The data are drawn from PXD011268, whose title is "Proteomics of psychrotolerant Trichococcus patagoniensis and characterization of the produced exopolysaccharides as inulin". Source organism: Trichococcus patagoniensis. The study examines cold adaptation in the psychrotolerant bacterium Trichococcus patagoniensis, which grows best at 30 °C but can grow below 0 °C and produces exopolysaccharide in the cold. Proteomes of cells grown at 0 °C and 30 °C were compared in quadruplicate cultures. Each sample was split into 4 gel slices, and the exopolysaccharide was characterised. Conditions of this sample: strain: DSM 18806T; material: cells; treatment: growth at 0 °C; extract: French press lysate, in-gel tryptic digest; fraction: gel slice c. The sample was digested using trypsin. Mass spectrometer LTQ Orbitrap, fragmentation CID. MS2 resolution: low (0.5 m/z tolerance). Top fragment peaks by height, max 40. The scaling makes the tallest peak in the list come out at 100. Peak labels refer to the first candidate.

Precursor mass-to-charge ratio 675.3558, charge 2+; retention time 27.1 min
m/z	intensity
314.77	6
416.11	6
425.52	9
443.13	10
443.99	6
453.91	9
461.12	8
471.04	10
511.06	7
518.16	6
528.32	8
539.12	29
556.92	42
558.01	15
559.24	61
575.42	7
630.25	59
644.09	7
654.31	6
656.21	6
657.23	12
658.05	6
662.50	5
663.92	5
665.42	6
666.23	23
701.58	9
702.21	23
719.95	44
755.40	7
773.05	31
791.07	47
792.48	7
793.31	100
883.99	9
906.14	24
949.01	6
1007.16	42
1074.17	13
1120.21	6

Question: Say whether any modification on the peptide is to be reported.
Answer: Nope.

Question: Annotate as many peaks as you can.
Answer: 793.31 [y7] | 559.24 [y5] | 630.25 [y6] | 791.07 [b8] | 719.95 [b7] | 1007.16 [y9] | 556.92 [b6] | 773.05 [b8-H2O] | 539.12 [b6-H2O] | 906.14 [y8] | 666.23 [prec-H2O++] | 702.21 [b7-H2O] | 558.01 [b6 iso1] | 1074.17 [b11] | 453.91 [y8++] | 1120.21 [y10] | 314.77 [a4] | 416.11 [a5]

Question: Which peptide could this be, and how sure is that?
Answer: GTAITLYAPGEEK [near certain]